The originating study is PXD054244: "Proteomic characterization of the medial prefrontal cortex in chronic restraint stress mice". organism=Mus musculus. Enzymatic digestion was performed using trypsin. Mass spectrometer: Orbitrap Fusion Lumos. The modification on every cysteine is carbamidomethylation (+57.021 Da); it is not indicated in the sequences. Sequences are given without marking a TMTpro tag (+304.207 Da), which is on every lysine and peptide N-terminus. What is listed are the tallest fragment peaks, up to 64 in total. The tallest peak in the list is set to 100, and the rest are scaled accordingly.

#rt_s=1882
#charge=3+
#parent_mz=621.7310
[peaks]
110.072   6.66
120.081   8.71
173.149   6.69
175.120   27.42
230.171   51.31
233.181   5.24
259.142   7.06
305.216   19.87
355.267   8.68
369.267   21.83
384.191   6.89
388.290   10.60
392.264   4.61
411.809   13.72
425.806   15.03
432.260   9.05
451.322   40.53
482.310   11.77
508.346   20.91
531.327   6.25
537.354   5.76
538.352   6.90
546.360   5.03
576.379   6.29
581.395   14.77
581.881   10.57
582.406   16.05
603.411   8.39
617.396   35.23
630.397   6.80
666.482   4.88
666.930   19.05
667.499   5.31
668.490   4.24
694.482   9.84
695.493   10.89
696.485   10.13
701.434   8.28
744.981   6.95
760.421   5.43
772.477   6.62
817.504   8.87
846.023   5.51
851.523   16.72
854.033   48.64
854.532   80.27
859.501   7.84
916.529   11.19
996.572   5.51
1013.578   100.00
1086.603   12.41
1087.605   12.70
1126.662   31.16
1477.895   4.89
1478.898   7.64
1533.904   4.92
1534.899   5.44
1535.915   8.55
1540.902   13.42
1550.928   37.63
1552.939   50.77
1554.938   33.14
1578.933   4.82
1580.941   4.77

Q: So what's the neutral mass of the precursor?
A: Mass (neutral) 1862.171 Da, computed as (m/z − 1.00728) × 3.

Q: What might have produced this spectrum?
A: KLPGSAAVVGVTR (99%)

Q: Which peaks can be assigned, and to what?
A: 175.120 is y1+, 259.142 is y2-NH3+, 305.216 is tag ion, 369.267 is b1++, 384.191 is internal PGSAA, 425.806 is b2++, 432.260 is y4+, 531.327 is y5+, 537.354 is b5-H2O++, 546.360 is b5++, 581.881 is b6++, 617.396 is b7++, 630.397 is y6+, 666.930 is b8++, 701.434 is y7+, 744.981 is b10++, 772.477 is y8+, 859.501 is y9+, 916.529 is y10+, 1013.578 is y11+, 1126.662 is y12+

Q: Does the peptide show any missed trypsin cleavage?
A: Yes, 1: after K1.

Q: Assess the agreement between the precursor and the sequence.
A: The calculated m/z is 621.7272, so the error is +6.1 ppm.